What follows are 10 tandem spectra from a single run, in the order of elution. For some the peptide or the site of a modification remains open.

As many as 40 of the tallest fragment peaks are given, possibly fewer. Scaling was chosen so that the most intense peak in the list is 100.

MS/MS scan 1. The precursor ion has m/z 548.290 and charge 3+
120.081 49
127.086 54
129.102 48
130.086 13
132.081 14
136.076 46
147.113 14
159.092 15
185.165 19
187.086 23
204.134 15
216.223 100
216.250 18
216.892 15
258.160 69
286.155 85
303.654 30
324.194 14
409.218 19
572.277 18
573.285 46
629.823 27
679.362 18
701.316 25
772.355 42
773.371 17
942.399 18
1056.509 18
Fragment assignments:
- 286.155: b(2)
- 258.160: a(2)
- 129.102: y(1)-H2O
- 573.285: y(11)²⁺
- 629.823: y(12)²⁺
- 701.316: y(7)-NH3
- 679.362: y(13)²⁺
- 204.134: y(2)
- 159.092: imm W
- 147.113: y(1)
- 130.086: y(1)-NH3
Possible peptides:
#1 VWVIGVDRDQAAEGK, fairly high
Modified residues: none; Monoisotopic mass: 1641.8475 Da

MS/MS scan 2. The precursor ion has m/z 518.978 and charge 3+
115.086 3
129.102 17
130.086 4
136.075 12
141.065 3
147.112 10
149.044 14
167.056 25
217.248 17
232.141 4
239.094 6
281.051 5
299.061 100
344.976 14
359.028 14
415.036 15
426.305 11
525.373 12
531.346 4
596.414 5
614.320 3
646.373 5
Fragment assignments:
- 129.102: y(1)-H2O
- 525.373: b(5)
- 426.305: b(4)
- 147.112: y(1)
- 596.414: b(6)
- 646.373: y(6)
- 130.086: y(1)-NH3
- 531.346: y(5)
Possible peptides:
#1 KALIVAANQDALSLK, fairly high
Modified residues: none; Monoisotopic mass: 1553.9141 Da

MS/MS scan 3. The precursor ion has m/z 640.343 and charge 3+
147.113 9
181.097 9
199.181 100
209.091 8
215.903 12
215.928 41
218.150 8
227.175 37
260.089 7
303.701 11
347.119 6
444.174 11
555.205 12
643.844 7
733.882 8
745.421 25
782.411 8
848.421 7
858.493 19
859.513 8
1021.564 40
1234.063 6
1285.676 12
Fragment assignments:
- 199.181: a(2)
- 1021.564: y(9)
- 227.175: b(2)
- 745.421: y(7)
- 858.493: y(8)
- 444.174: int PSSGD
- 147.113: y(1)
- 733.882: y(14)²⁺
- 218.150: y(2)
- 782.411: y(15)²⁺
- 260.089: int SGD
- 347.119: int SSGD
Possible peptides:
#1 LIEPSSGDVYINGKDIAK, fairly high
Modified residues: none; Monoisotopic mass: 1918.0048 Da

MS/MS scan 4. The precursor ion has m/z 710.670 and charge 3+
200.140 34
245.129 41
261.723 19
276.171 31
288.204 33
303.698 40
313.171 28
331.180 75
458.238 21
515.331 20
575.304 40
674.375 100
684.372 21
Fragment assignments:
- 674.375: b(6)
- 331.180: b(3)
- 245.129: int PF
- 575.304: b(5)
- 200.140: b(2)
- 276.171: int FK
- 313.171: b(3)-H2O
- 458.238: int PFVN
- 684.372: y(5)
Possible peptides:
#1 KAMPFVNQNDDDAFKIYN, fairly high
Modified residues: none; Monoisotopic mass: 2128.9888 Da

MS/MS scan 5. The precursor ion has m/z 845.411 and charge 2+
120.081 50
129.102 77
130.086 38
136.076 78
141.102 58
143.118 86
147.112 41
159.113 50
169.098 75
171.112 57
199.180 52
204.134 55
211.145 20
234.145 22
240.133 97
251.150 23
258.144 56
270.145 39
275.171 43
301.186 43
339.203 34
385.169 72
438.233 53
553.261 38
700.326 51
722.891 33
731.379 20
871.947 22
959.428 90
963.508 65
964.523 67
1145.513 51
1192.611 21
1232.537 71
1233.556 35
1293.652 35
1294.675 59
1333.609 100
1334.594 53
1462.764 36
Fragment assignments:
- 1333.609: y(12)
- 240.133: b(3)-H2O
- 959.428: y(8)
- 143.118: a(2)
- 136.076: imm Y
- 129.102: y(1)-H2O
- 171.112: b(2)
- 258.144: b(3)
- 204.134: y(2)
- 438.233: y(4)
- 700.326: y(6)
- 1145.513: y(10)
- 120.081: imm F
- 275.171: y(3)
- 147.112: y(1)
- 553.261: y(5)
- 130.086: y(1)-NH3
- 339.203: b(4)-H2O
Possible peptides:
#1 GISVTSSVMQFDYAGK, high
Modified residues: none; Monoisotopic mass: 1688.8080 Da

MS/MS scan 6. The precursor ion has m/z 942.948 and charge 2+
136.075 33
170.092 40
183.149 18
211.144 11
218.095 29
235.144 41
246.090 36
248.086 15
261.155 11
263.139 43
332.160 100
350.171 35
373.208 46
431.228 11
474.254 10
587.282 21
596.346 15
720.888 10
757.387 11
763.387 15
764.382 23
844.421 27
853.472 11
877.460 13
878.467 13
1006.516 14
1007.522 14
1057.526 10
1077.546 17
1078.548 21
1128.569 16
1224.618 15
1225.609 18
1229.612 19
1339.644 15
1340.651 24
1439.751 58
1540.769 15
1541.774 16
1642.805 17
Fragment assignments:
- 373.208: y(3)
- 246.090: b(2)
- 218.095: a(2)
- 763.387: y(7)
- 474.254: y(4)
Possible peptides:
#1 NMTSLDFAEITTSTPEK, fairly high
Modified residues: none; Monoisotopic mass: 1883.8823 Da

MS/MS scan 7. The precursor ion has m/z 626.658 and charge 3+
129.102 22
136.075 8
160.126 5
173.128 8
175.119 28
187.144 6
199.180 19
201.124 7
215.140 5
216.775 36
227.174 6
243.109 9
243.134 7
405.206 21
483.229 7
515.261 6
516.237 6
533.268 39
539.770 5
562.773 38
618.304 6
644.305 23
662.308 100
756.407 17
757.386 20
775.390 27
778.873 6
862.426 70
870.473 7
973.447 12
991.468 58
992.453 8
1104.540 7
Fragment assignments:
- 662.308: y(5)
- 862.426: y(7)
- 991.468: y(8)
- 533.268: y(4)
- 175.119: y(1)
- 775.390: y(6)
- 644.305: y(5)-H2O
- 405.206: y(3)
- 757.386: b(7)-NH3
- 199.180: a(2)
- 756.407: b(7)-H2O
- 973.447: y(8)-H2O
- 243.109: int NQ
- 173.128: int SI-CO
- 870.473: b(8)-NH3
- 243.134: int IE
- 201.124: int SI
- 1104.540: y(9)
- 515.261: y(4)-H2O
- 516.237: y(4)-NH3
- 187.144: int TI-CO
- 227.174: b(2)
- 215.140: int TI
Possible peptides:
#1 LLNQGFTIESIEQTER, high
Modified residues: none; Monoisotopic mass: 1876.9531 Da

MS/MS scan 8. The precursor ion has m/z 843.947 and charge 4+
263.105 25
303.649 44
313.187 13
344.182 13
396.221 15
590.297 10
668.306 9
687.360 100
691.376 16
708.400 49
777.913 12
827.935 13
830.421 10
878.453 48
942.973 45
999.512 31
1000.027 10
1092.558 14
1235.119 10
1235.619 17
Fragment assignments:
- 687.360: y(6)
- 708.400: b(7)
- 878.453: y(17)²⁺
- 942.973: y(18)²⁺
- 999.512: y(19)²⁺
- 1235.619: y(24)²⁺ M+1
- 691.376: y(13)²⁺
- 396.221: int PLGQ
- 1092.558: y(21)²⁺
- 313.187: b(3)
- 827.935: y(16)²⁺
- 344.182: y(6)²⁺
- 1235.119: y(24)²⁺
- 590.297: y(5)
Possible peptides:
#1 VVNPLGQPVDGLGEIETTATRPVEAAAPGVMQR, fairly high
Modified residues: none; Monoisotopic mass: 3371.7507 Da

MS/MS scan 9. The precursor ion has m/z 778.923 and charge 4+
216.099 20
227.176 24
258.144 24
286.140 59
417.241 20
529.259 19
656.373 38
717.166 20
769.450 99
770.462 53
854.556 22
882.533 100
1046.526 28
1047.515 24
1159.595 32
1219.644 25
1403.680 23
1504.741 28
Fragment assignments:
- 882.533: b(8)
- 769.450: b(7)
- 656.373: b(6)
- 1504.741: y(13)
- 258.144: int GLS
- 417.241: y(3)
Possible peptides:
#1 RLGLSEIIVAEAENLTNTDSDVNKIIER, low

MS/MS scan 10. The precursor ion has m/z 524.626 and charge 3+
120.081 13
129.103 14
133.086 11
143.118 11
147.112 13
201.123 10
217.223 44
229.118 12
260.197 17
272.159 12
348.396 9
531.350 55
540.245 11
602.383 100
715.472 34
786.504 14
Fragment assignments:
- 602.383: y(6)
- 531.350: y(5)
- 715.472: y(7)
- 260.197: y(2)
- 786.504: y(8)
- 129.103: y(1)-H2O
- 147.112: y(1)
- 272.159: int ASL
- 229.118: int VE
- 540.245: b(6)-H2O
- 201.123: int SL
Possible peptides:
#1 ADVQGSVEALAASLLK, fairly high
Modified residues: none; Monoisotopic mass: 1570.8566 Da

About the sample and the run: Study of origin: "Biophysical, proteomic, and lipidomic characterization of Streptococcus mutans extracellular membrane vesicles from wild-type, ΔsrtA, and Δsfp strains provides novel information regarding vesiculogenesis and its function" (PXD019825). Sample from Streptococcus mutans serotype C. Streptococcus mutans wild type and deletion mutants of sortase A and the 4'-phosphopantetheinyl transferase Sfp were compared. These runs are the proteomes of cytoplasmic membrane preparations from each strain. The design tests how the gene deletions change the membrane proteome. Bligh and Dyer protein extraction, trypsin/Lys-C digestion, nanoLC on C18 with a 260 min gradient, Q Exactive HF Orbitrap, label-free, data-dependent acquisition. Recorded for this sample: material: cytoplasmic membrane; medium: Terleckyj defined medium; genotype: sfp deletion. enzyme=trypsin. The spectra were recorded on Q Exactive HF.